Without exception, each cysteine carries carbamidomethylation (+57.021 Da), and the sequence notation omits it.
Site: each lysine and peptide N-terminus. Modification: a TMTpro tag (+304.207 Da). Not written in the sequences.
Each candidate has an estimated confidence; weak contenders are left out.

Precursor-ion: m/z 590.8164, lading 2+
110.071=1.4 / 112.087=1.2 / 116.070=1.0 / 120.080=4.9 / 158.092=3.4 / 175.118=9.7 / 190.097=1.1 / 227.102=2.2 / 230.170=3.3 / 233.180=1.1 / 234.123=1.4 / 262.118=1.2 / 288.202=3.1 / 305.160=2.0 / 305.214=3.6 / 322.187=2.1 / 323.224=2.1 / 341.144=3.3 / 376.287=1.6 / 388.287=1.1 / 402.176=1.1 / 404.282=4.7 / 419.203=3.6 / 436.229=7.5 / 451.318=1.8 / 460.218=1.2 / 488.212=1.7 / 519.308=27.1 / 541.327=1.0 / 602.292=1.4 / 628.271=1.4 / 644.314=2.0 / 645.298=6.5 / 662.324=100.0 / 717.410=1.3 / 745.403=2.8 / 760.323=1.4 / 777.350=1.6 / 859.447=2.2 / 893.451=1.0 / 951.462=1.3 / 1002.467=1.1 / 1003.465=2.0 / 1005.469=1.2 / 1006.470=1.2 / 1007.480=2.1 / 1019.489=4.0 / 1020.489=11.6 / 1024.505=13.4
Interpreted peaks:
  175.12 y(1) +R
  322.19 y(2) +F
  436.23 y(3) +N
  662.32 y(5) +PE
  777.35 y(6) +D
  404.28 b(1) +V
  519.31 b(2) +D
  745.40 b(4) +PE
  859.45 b(5) +N
  158.09 y(1)-NH3
  305.16 y(2)-NH3
  419.20 y(3)-NH3
  644.31 y(5)-H2O
  645.30 y(5)-NH3
  760.32 y(6)-NH3
  376.29 a(1)
  717.41 a(4)
  227.10 int(PE)
  234.12 int(NF-CO)
  262.12 int(NF)
  341.14 int(PEN)
  488.21 int(PENF)
  112.09 immonium R-NH3
  120.08 immonium F
  305.21 tag ion
Leading candidate: VDPENFR - 0.98
Chemical formula: C46[13C]7H82N12[15N]2O16 | Share of listed intensity explained: 77% | Bond coverage: 5 of 6 | Precursor neutral mass: 1179.618 Da | Residues the ladder does not order: P3-E4

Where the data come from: The sample under study is from Homo sapiens. Protein digestion was performed with trypsin. Instrument: Orbitrap Exploris 480; fragmentation: HCD.